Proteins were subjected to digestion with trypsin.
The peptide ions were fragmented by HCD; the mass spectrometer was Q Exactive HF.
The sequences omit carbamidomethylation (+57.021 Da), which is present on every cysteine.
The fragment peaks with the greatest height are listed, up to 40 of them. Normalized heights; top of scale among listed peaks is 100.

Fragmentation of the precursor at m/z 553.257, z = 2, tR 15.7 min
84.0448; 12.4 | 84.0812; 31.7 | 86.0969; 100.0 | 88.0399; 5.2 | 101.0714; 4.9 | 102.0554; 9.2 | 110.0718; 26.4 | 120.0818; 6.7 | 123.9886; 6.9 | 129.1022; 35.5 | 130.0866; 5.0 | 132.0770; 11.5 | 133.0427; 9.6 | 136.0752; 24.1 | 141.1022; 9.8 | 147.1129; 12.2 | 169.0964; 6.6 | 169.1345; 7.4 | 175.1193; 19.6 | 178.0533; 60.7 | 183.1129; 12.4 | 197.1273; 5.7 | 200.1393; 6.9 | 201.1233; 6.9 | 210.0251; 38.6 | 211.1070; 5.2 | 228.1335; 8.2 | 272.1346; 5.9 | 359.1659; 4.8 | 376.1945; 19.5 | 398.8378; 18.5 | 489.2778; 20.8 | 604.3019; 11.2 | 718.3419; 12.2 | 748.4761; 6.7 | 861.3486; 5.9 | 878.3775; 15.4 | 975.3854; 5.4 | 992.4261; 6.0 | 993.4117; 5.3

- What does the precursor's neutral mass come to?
  1104.499 Da. Working: subtract the proton mass 1.00728 from the m/z, then multiply by 2.

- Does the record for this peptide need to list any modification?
  No, none to report.

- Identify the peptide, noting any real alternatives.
  INCNDISNR
How sure: 0.99
Runners-up: -

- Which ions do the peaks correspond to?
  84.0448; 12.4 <?> | 84.0812; 31.7 <?> | 86.0969; 100.0 <immonium L/I> | 88.0399; 5.2 <immonium D> | 101.0714; 4.9 <?> | 102.0554; 9.2 <?> | 110.0718; 26.4 <?> | 120.0818; 6.7 <?> | 123.9886; 6.9 <?> | 129.1022; 35.5 <?> | 130.0866; 5.0 <?> | 132.0770; 11.5 <?> | 133.0427; 9.6 <immonium C(cam)> | 136.0752; 24.1 <?> | 141.1022; 9.8 <?> | 147.1129; 12.2 <?> | 169.0964; 6.6 <?> | 169.1345; 7.4 <?> | 175.1193; 19.6 <y1> | 178.0533; 60.7 <?> | 183.1129; 12.4 <?> | 197.1273; 5.7 <?> | 200.1393; 6.9 <a2> | 201.1233; 6.9 <?> | 210.0251; 38.6 <?> | 211.1070; 5.2 <b2-NH3> | 228.1335; 8.2 <b2> | 272.1346; 5.9 <y2-NH3> | 359.1659; 4.8 <y3-NH3> | 376.1945; 19.5 <y3> | 398.8378; 18.5 <?> | 489.2778; 20.8 <y4> | 604.3019; 11.2 <y5> | 718.3419; 12.2 <y6> | 748.4761; 6.7 <?> | 861.3486; 5.9 <y7-NH3> | 878.3775; 15.4 <y7> | 975.3854; 5.4 <y8-NH3> | 992.4261; 6.0 <y8> | 993.4117; 5.3 <?>

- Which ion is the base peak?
  Ion immonium L/I is the peak at m/z 86.0969: the immonium ion of leucine or isoleucine.

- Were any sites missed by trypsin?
  It has none.

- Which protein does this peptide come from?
  Uncharacterized protein (PF3D7_1454200, Q8IKT7), residues 823 to 831.